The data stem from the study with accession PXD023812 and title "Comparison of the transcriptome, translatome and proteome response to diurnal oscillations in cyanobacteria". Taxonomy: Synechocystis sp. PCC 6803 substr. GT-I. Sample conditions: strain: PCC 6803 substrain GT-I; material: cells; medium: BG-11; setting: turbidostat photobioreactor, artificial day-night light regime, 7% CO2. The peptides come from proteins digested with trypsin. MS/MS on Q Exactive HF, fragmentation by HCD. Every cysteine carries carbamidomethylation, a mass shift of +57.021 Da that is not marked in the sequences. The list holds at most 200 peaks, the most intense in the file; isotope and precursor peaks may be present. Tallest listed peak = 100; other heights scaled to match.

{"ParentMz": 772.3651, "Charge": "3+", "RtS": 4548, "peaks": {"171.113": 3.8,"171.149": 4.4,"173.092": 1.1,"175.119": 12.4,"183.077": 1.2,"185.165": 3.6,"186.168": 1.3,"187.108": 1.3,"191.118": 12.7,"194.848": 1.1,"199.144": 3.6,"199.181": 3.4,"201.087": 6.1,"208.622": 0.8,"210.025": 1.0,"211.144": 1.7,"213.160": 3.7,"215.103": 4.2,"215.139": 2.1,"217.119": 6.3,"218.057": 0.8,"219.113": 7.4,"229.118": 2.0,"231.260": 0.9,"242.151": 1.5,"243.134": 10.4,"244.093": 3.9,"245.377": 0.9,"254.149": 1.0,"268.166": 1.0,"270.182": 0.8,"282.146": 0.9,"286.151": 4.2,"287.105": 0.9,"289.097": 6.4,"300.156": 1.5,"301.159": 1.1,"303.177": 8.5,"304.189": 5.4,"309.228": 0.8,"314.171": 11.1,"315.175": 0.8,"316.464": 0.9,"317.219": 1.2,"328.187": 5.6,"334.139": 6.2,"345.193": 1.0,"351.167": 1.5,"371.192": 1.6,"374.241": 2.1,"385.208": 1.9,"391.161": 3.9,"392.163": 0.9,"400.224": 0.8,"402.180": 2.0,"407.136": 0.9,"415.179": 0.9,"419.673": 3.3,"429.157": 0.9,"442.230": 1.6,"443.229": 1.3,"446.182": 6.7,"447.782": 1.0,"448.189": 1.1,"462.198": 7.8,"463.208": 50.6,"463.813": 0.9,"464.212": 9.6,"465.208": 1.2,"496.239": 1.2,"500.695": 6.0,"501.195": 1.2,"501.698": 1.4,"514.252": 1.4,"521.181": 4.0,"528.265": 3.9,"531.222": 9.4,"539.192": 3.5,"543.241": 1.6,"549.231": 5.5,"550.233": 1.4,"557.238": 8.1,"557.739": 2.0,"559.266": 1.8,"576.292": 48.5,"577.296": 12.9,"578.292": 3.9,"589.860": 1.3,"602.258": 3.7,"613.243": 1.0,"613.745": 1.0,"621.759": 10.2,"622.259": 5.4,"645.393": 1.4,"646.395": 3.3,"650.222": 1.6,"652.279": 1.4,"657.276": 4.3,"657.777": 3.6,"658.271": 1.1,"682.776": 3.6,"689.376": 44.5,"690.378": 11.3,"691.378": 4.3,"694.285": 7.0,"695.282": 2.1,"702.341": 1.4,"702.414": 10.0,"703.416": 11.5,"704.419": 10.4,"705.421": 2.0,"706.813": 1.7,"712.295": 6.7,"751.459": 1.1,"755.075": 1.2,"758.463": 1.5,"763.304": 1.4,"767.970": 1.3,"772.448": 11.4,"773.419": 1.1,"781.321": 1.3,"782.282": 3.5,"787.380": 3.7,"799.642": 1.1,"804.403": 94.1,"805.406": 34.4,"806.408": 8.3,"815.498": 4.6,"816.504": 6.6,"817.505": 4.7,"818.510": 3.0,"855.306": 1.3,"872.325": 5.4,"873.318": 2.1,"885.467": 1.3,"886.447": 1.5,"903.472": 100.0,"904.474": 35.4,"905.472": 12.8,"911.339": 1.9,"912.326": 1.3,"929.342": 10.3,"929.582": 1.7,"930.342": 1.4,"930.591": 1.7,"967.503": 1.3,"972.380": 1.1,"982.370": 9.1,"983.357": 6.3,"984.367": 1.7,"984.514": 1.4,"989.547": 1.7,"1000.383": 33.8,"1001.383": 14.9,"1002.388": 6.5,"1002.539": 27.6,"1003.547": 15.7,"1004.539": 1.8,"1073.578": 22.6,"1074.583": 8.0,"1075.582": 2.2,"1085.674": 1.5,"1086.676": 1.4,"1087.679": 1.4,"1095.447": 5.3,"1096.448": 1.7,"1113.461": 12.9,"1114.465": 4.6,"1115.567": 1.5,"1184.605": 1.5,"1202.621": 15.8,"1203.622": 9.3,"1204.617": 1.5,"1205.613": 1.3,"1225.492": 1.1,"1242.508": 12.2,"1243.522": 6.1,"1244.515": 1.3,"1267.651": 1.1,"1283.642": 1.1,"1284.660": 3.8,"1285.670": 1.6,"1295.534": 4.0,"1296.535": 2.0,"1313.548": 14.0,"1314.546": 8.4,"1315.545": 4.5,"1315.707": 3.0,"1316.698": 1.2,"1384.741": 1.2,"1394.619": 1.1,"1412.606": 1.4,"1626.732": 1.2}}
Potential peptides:
#1 AFDQSYCGAIEAVVDLICQR: almost certain
Modifications: only the fixed ones
Molecular formula: C99H155N27O33S2
Monoisotopic mass: 2314.0722 Da
Bonds covered: 18 of 19
Protein match: Phosphoheptose isomerase (gmhA, Q55797)
Organism: Synechocystis sp.
Neutral mass: 2314.073 Da
Stretches of unproven order: A1-F2
Peak annotations: 903.472 = y7 | 804.403 = y6 | 463.208 = y3 | 576.292 = y4 | 689.376 = y5 | 904.474 = y7 isotope | 805.406 = y6 isotope | 1000.383 = b9 | 1002.539 = y8 | 1073.578 = y9 | 1202.621 = y10 | 1003.547 = y8 isotope | 1001.383 = b9 isotope | 1313.548 = b12 | 577.296 = y4 isotope | 1113.461 = b10 | 905.472 = y7 2nd isotope | 191.118 = a2 | 175.119 = y1 | 1242.508 = b11 | 690.378 = y5 isotope | 314.171 = int(AIE) | 243.134 = int(IE) | 929.342 = b8 | 464.212 = y3 isotope | 531.222 = b5-H2O | 1203.622 = y10 isotope | 982.370 = b9-H2O | 303.177 = y2 | 1314.546 = b12 isotope | 806.408 = y6 2nd isotope | 1074.583 = y9 isotope | 462.198 = b4 | 219.113 = b2 | 694.285 = b6-H2O | 712.295 = b6 | 446.182 = y3-NH3 | 1002.388 = b9 2nd isotope | 289.097 = int(CQ) | 983.357 = b9-NH3 | 334.139 = b3 | 1243.522 = b11 isotope | 201.087 = int(EA) | 328.187 = int(VDL) | 549.231 = b5 | 872.325 = b7 | 1095.447 = b10-H2O | 1114.465 = b10 isotope | 1315.545 = b12 2nd isotope | 171.149 = int(VV-CO) | 691.378 = y5 2nd isotope | 215.103 = int(VD) | 286.151 = y2-NH3 | 1295.534 = b12-H2O | 391.161 = int(FDQ) | 244.093 = int(DQ) | 171.113 = int(AV) | 787.380 = y6-NH3 | 199.144 = int(VV) | 539.192 = int(QSYC) | 1315.707 = y11 | 1075.582 = y9 2nd isotope | 215.139 = int(IE-CO) | 402.180 = int(ICQ) | 1296.535 = b12-H2O isotope | 229.118 = int(DL) | 385.208 = int(AIEA) | 911.339 = b8-H2O | 559.266 = y4-NH3 | 1096.448 = b10-H2O isotope | 984.367 = b9-NH3 isotope | 371.192 = int(GAIE) | 886.447 = y7-NH3 | 300.156 = int(EAV) | 1184.605 = y10-H2O | 1204.617 = y10 2nd isotope | 242.151 = int(GAI) | 550.233 = b5 isotope | 1412.606 = b13 | 930.342 = b8 isotope | 885.467 = y7-H2O | 912.326 = b8-NH3 | 1244.515 = b11 2nd isotope | 187.108 = int(VD-CO) | 1205.613 = y10 3rd isotope | 855.306 = b7-NH3 | 183.077 = int(EA-H2O) | 173.092 = int(EA-CO) | 1225.492 = b11-NH3 | 345.193 = y5++ | 392.163 = int(FDQ) isotope | 282.146 = int(EAV-H2O) | 218.057 = int(CG) | 270.182 = int(AVV) | 315.175 = int(AIE) isotope